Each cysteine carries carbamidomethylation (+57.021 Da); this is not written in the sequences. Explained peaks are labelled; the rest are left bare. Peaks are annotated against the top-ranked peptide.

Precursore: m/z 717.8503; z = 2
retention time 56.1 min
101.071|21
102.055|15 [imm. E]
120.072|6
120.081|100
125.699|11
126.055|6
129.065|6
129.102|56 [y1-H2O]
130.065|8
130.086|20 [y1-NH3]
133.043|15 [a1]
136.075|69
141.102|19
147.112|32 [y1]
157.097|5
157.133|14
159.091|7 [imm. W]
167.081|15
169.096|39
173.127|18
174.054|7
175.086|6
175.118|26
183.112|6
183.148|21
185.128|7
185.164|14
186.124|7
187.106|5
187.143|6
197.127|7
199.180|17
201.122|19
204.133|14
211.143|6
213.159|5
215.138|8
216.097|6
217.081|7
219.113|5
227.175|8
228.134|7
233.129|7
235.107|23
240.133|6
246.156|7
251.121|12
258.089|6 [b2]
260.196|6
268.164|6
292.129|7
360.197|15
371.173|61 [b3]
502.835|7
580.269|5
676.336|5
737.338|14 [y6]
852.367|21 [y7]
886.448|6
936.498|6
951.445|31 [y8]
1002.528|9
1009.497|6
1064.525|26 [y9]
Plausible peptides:
1. CPLLVDSEGW[+31.9898]VK, probability 0.85
PTMs: dioxidation on W10 | Chemical formula: C63H99N15O21S | Theoretical neutral mass: 1433.6861 Da | Error: -0.0 ppm | Backbone bonds with an ion: 6 of 11 | Species: Homo sapiens | Neutral mass: 1433.686 Da

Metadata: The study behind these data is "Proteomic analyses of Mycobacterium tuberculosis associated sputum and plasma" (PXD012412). Organisms in this study: Mycobacterium tuberculosis and Homo sapiens. Sample conditions: extract: FASP tryptic digest. Protein digestion was performed with trypsin. Recorded with HCD fragmentation (instrument: Q Exactive).